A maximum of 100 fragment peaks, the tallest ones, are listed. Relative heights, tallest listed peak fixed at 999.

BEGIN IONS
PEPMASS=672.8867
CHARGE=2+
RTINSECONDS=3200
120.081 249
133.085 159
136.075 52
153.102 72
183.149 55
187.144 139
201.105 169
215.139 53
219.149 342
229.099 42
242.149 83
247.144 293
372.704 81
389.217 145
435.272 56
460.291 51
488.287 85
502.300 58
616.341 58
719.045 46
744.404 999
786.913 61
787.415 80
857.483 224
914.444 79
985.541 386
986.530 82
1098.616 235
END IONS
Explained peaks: 120.081 [Imm-F], 219.149 [a2], 242.149 [internal LGA], 247.144 [b2], 372.704 [y6²⁺], 389.217 [internal FLGA], 435.272 [y3], 460.291 [a5], 488.287 [b5], 744.404 [y6], 857.483 [y7], 985.541 [y9], 1098.616 [y10]
Ranked matches:
  VFLGALPPDFLR [90%]
Mods: none | Molecular formula: C66H101N15O15 | Calculated monoisotopic mass: 1343.7602 Da | Taxon: Nezara viridula | Observed mass: 1343.759 Da | Order not fixed by the main ion series: V1-F2, G4-A5, P7-D9, F10-R12

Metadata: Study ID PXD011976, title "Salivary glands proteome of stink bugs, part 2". The analysed material came from Nezara viridula. The sample: material: salivary glands; sex and stage: mature female; extract: soluble protein extract, trypsin digest. Enzymatic digestion was performed using trypsin. Analysis was carried out on Q Exactive Plus.